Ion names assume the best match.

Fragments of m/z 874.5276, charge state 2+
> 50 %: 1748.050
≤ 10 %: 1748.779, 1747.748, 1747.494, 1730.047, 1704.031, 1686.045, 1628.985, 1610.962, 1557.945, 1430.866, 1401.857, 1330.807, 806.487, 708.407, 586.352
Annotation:
586.352 y6
708.407 b5
806.487 b14-17(2+)
1330.807 b11
1557.945 b13
1610.962 b14-18
1628.985 b14
1748.050 p
Ranking: {"YFKLRPKKTPAVKAT": "90%"}
Modifications: none
Calculated monoisotopic mass: 1747.0509 Da
Error: -5.8 ppm
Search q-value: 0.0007
Source protein: ATP synthase F(0) complex subunit k, mitochondrial (Atp5mk, Q78IK2)
Residues: 44-58
Stretches of unproven order: Y1-R5, P6-T9, P10-A11, V12-K13

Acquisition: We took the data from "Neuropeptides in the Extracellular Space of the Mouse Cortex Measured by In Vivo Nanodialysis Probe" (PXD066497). Sampled organism(s): Mus musculus. The spectra come from peptides that were not subjected to protease digestion. Measured on timsTOF Pro.